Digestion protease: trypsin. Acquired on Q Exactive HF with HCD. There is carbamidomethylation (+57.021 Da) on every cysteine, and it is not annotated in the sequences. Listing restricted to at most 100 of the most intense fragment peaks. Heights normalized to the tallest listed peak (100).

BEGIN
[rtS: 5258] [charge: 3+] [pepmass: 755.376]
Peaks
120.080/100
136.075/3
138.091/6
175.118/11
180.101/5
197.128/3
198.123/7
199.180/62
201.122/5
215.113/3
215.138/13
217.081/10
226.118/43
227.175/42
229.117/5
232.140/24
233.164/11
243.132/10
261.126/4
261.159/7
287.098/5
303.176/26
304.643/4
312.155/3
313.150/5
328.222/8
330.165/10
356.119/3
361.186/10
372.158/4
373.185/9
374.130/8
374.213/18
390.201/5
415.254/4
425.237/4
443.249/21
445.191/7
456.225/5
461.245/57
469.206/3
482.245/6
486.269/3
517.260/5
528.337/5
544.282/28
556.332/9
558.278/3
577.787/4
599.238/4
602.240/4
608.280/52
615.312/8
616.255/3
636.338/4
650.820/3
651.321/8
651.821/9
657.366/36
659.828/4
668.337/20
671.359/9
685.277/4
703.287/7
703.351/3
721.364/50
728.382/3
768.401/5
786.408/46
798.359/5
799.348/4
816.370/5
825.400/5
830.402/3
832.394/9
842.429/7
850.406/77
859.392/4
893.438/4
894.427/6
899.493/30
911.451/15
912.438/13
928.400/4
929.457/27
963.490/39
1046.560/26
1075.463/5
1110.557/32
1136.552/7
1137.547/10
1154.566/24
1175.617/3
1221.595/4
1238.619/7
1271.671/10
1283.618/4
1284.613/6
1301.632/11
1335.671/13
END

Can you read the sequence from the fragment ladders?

Precursor m/z 755.376 at 3+ works out to 2263.106 Da neutral mass.

The y series goes from the C-terminus, and its starting value is water plus a proton (19.018):
y1 175.118: +156.100 = R
y2 232.140: +57.022 = G
y3 303.176: +71.036 = A
y4 374.213: +71.037 = A
y5 461.245: +87.032 = S
y6 608.280: +147.035 = M(+15.99)
y7 721.364: +113.084 = L/I
y8 850.406: +129.042 = E
y9 963.490: +113.084 = L/I
y10 1110.557: +147.067 = F
y11 1238.619: +128.062 = Q
y12 1335.671: +97.052 = P
Whole peptide (MH+) minus the last y ion: 928.44 = a stretch of undetermined residues

The b ladder begins at 1.007 (a proton) and is read from the N-terminus:
b2 227.175: +226.168 = a mass that would fit L/I + L/I
b3 328.222: +101.047 = T
b4 443.249: +115.027 = D
b5 556.332: +113.083 = L/I
b6 671.359: +115.027 = D
b7 728.382: +57.023 = G
b8 842.429: +114.047 = N
b9 929.457: +87.028 = S
b11 1154.566: +225.109 = a gap (could be P + Q, in either order)
b12 1301.632: +147.066 = F

Sequence with mass gaps: [gap 226.168]TDLDGNSPQFLELM[Oxidation]SAAGR. Read L as L or I.

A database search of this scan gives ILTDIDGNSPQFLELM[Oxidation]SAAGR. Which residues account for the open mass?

The gap of 226.168 is IL, calculated 226.168.
The peptide's calculated mass is 2263.115 Da.

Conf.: very high
Peak identities: [(120.080, "imm F"), (175.118, "y1"), (197.128, "LT-H2O internal"), (198.123, "PQ-CO internal"), (199.180, "a2"), (201.122, "DI-CO internal"), (215.113, "y2-NH3"), (215.138, "LT internal"), (217.081, "TD internal"), (226.118, "PQ internal"), (227.175, "b2"), (229.117, "DI internal"), (232.140, "y2"), (233.164, "FL-CO internal"), (243.132, "LE internal"), (261.126, "LM[Oxidation] internal"), (261.159, "FL internal"), (287.098, "DGN internal"), (303.176, "y3"), (304.643, "y6^2"), (312.155, "LTD-H2O internal"), (313.150, "SPQ internal"), (328.222, "b3"), (330.165, "LTD internal"), (361.186, "y7^2"), (373.185, "PQF internal"), (374.130, "DGNS internal"), (374.213, "y4"), (390.201, "FLE internal"), (415.254, "a4"), (425.237, "b4-H2O"), (443.249, "b4"), (445.191, "TDID internal"), (461.245, "y5"), (482.245, "y9^2"), (486.269, "PQFL internal"), (528.337, "a5"), (544.282, "y6-CH4SO"), (556.332, "b5"), (608.280, "y6"), (615.312, "PQFLE internal"), (636.338, "y12-CH4SO^2"), (657.366, "y7-CH4SO"), (659.828, "y12-NH3^2"), (668.337, "y12^2"), (671.359, "b6"), (703.351, "y7-H2O"), (721.364, "y7"), (728.382, "b7"), (786.408, "y8-CH4SO"), (825.400, "b8-NH3"), (832.394, "y8-H2O"), (842.429, "b8"), (850.406, "y8"), (899.493, "y9-CH4SO"), (929.457, "b9"), (963.490, "y9"), (1046.560, "y10-CH4SO"), (1110.557, "y10"), (1136.552, "b11-H2O"), (1137.547, "b11-NH3"), (1154.566, "b11"), (1221.595, "y11-NH3"), (1238.619, "y11"), (1271.671, "y12-CH4SO"), (1283.618, "b12-H2O"), (1284.613, "b12-NH3"), (1301.632, "b12"), (1335.671, "y12")]